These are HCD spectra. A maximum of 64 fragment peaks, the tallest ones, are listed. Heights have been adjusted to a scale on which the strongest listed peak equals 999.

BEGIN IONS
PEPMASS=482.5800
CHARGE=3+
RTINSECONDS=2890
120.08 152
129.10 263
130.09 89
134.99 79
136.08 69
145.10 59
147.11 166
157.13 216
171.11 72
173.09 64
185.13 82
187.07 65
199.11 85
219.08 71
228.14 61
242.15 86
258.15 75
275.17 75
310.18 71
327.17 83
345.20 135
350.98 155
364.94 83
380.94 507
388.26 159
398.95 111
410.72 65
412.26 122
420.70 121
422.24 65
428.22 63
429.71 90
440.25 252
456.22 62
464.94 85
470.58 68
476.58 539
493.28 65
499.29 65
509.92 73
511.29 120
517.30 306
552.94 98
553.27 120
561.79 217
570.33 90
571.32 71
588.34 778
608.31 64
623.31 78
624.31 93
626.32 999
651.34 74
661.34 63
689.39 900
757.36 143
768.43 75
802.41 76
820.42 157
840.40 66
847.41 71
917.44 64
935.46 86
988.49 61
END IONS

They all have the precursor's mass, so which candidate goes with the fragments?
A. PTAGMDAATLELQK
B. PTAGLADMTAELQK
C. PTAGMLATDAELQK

B. Matched b and y ions by option: 6 for A, 16 for B and 7 for C.

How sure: 0.90
Interpreted peaks:
y1-H2O	129.10
y1-NH3	130.09
int(TA-CO)	145.10
y1	147.11
int(LA-CO)	157.13
a2	171.11
int(TA)	173.09
int(LA)	185.13
int(AD)	187.07
b2	199.11
a3	242.15
y2-NH3	258.15
y2	275.17
b4	327.17
y6^2	345.20
y3	388.26
y7^2	410.72
a5	412.26
b5-H2O	422.24
b5	440.25
precursor-H2O^3	476.58
b6-H2O	493.28
y4-H2O	499.29
b6	511.29
y4	517.30
y5-H2O	570.33
y5-NH3	571.32
y5	588.34
b7-H2O	608.31
b7	626.32
y6	689.39
b8	757.36
y7-H2O	802.41
y7	820.42
b9-H2O	840.40
y8-H2O	917.44
y8	935.46
y9-H2O	988.49